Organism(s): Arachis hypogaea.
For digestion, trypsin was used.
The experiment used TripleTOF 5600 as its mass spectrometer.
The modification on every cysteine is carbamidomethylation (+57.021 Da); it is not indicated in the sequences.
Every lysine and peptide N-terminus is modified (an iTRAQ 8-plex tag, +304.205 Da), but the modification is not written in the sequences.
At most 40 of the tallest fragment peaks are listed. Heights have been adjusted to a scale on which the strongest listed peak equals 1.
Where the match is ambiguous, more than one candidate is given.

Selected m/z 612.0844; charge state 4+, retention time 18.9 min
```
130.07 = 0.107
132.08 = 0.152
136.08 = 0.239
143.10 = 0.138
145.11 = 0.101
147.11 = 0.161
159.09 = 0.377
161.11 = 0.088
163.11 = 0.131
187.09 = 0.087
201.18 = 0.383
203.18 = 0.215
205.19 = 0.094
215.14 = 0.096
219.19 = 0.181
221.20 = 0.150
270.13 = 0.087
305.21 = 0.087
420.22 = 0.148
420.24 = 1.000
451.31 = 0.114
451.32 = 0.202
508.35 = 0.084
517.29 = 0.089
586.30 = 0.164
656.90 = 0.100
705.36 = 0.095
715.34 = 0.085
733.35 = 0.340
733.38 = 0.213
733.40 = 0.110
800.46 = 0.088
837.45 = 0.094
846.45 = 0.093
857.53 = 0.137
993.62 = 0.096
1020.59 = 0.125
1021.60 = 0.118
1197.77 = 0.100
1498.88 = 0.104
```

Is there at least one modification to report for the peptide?
No, none to report.

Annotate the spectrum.
y1 +K 451.32 | y5 1197.77 | y6^2 +D 656.90 | y7 +W 1498.88 | y8^2 +T 800.46 | b1 +D 420.24 | b2 +P 517.29 | b4 +SE 733.38 | b5 +I 846.45 | b3-18 586.30 | b4-18 715.34 | a4 705.36 | imm. W 159.09 | tag ion 305.21

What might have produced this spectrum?
* DPSEITWDTVNKK | 99%

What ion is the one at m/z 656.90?
Ion y6^2 is the peak at m/z 656.90: the last 6 residues (DTVNKK), charge 2+.

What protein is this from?
Eukaryotic translation initiation factor 3 subunit C (Ahy_B05g078642, A0A444Z7Q6), residues 243 to 255 (not unique: other genes encoding it, 3).

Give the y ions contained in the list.
y1, y5, y6, y7 and y8.

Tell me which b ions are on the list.
b1, b2, b4 and b5.